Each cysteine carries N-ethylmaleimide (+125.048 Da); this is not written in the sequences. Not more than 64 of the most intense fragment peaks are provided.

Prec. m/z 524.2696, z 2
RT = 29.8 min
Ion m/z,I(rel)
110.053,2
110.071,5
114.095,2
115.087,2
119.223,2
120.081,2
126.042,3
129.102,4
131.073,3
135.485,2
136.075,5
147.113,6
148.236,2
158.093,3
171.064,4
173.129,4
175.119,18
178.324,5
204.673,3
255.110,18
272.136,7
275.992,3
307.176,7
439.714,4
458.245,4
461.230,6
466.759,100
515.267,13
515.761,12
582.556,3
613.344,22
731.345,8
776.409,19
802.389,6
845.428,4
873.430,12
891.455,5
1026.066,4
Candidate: DRYPGAAAAR, probability 0.99
Modifications: none; Monoisotopic mass: 1046.5257 Da; Mass error: -1.0 ppm; Intensity explained: 77%; Cleavages seen: 6 of 9; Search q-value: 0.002; Termini: one end was not made by the enzyme
Peak labels:
* 175.119 = y1
* 613.344 = y7
* 307.176 = y7^2
* 776.409 = y8
* 466.759 = y9^2
* 272.136 = b2
* 731.345 = b7
* 802.389 = b8
* 873.430 = b9
* 158.093 = y1-NH3
* 458.245 = y9-NH3^2
* 255.110 = b2-NH3
* 845.428 = a9
* 515.267 = precursor-H2O^2
* 515.761 = precursor-NH3^2
* 136.075 = imm(Y)

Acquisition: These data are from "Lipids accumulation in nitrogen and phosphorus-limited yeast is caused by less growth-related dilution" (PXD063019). The study covers Yarrowia lipolytica and Rhodotorula toruloides. The sample: strain: IFO0880; material: cells; method: label-free data-dependent acquisition, Orbitrap Fusion Lumos. The digestion used trypsin. The fragments were produced by HCD.